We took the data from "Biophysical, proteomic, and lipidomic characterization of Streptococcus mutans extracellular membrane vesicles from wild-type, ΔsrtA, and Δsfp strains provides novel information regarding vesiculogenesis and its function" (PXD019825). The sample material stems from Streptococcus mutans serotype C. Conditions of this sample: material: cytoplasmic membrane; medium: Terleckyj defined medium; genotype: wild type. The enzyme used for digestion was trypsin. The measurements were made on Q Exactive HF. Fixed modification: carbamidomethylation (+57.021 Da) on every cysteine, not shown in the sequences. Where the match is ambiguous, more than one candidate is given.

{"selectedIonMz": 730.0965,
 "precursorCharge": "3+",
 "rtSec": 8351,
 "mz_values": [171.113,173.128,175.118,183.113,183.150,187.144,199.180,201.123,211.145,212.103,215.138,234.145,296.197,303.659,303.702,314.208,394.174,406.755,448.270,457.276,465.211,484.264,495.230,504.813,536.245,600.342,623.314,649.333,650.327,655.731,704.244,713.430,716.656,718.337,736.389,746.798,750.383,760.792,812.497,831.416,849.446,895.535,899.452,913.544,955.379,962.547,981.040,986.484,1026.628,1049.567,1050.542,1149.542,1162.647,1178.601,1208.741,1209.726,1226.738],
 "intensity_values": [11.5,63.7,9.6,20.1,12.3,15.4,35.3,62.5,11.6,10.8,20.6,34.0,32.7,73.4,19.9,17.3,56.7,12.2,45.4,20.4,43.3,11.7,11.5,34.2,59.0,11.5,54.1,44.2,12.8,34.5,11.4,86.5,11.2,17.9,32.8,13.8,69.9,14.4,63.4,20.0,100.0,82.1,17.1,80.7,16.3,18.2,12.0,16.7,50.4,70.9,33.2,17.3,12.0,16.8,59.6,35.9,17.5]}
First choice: RTIATGLVTLLSIVTLAACSK (high)
Chemical formula: C96H174N26O29S | Monoisotopic mass: 2187.2661 Da | Precursor error: +0.7 ppm | Share of listed intensity explained: 70% | Bonds covered: 14 of 20 | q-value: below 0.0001 | Protein match: Foldase protein PrsA (prsA, Q8CVC6) | Location: 4-24 | Observed mass: 2187.268 Da | Residues whose order the peaks leave open: R1-G6, S20-K21
Peak labels:
* 234.145 = y2
* 394.174 = y3
* 465.211 = y4
* 536.245 = y5
* 649.333 = y6
* 750.383 = y7
* 849.446 = y8
* 1049.567 = y10
* 1162.647 = y11
* 600.342 = b6
* 713.430 = b7
* 812.497 = b8
* 406.755 = b8++
* 913.544 = b9
* 457.276 = b9++
* 1026.628 = b10
* 1226.738 = b12
* 895.535 = b9-H2O
* 448.270 = b9-H2O++
* 504.813 = b10-H2O++
* 1208.741 = b12-H2O
* 1209.726 = b12-NH3
* 171.113 = internal-GL
* 173.128 = internal-VT-CO
* 183.113 = internal-VT-H2O
* 187.144 = internal-TI-CO
* 201.123 = internal-VT
* 215.138 = internal-TI
* 296.197 = internal-LVT-H2O
* 314.208 = internal-LVT